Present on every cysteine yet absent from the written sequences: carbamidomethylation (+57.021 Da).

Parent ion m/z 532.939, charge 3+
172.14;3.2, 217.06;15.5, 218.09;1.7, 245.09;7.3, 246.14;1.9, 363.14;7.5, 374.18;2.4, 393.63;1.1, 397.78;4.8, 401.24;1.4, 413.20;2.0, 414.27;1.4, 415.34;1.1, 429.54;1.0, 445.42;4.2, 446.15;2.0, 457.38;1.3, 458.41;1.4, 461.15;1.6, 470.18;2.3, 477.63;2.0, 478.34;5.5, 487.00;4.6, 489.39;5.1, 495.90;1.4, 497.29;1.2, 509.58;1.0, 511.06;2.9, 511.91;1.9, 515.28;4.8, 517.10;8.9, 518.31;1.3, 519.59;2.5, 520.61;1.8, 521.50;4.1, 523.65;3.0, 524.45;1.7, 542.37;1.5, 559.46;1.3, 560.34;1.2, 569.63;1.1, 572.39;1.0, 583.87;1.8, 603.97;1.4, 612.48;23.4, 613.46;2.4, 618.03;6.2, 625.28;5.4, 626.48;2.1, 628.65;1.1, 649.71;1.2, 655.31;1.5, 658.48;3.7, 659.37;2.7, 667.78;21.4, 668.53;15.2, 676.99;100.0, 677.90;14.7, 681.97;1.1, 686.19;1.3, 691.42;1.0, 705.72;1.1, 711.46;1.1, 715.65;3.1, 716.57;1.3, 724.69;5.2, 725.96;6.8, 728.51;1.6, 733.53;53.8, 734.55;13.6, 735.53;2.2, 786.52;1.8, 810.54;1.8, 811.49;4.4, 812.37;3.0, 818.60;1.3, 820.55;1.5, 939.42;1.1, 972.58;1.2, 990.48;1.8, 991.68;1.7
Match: MLEGKVKWFN(deam)SEK [high]
Calculated monoisotopic mass: 1595.8018 Da; Matched intensity: 62%; Cleavages seen: 9 of 12; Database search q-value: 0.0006; Protein's organism: Bacillus subtilis; Residues the ladder does not order: G4-V6, S11-E12
Fragment annotation: y3 363.14 | y4 478.34 | y5 625.28 | y6 811.49 | y10^2 612.48 | y11^2 676.99 | y12^2 733.53 | b2 245.09 | b3 374.18 | b6 658.48 | b8^2 487.00 | b10^2 618.03 | b12^2 725.96 | y11-H2O^2 667.78 | b4-H2O 413.20 | a2 217.06 | y5 isotope 626.48

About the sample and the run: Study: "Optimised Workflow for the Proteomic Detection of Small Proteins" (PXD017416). Taxon: Bacillus subtilis subsp. subtilis str. 168. Sample conditions: strain: 168 trp+; material: cells (intracellular proteins); extract: Arg-C digest; method: LTQ Orbitrap Elite, CID. The fragments were produced by CID. MS2 resolution: low (0.5 m/z tolerance).